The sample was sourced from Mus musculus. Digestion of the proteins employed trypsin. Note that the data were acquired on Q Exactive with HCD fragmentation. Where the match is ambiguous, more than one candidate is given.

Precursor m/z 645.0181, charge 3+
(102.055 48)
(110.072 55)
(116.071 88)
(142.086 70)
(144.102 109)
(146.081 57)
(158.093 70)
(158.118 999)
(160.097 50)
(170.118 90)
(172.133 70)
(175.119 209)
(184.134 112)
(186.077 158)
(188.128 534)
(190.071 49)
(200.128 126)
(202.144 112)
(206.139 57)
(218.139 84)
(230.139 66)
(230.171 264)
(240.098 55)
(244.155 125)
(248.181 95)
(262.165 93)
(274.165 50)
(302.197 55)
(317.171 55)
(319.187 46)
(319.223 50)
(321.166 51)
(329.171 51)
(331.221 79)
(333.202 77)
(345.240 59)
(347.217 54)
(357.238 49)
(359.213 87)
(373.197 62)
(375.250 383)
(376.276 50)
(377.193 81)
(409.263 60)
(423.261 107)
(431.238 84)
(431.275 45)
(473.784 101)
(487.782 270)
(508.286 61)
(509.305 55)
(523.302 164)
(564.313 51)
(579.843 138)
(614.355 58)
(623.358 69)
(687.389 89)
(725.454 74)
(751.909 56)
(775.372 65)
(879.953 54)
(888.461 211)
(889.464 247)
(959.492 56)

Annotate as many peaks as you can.
m/z 175.119: y(1)
m/z 431.238: y(3)
m/z 775.372: y(6)
m/z 888.461: y(7)
m/z 959.492: y(8)
m/z 359.213: b(1)
m/z 423.261: b(3)^2
m/z 487.782: b(4)^2
m/z 523.302: b(5)^2
m/z 579.843: b(6)^2
m/z 623.358: b(7)^2
m/z 687.389: b(8)^2
m/z 751.909: b(9)^2
m/z 158.093: y(1)-NH3
m/z 614.355: b(7)-H2O^2
m/z 331.221: a(1)
m/z 102.055: immonium E
m/z 230.171: cleaved tag

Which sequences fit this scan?
(tmt)-EK(tmt)EEALSQEQQR [0.99]

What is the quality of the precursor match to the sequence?
The m/z calculates to 645.0179, so the error is +0.3 ppm.

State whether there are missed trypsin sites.
1 left uncut: after K2.

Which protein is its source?
Huntingtin-interacting protein 1-related protein (Hip1r, Q9JKY5), residues 579 to 590.

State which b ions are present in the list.
b1, b3, b4, b5, b6, b7, b8 and b9.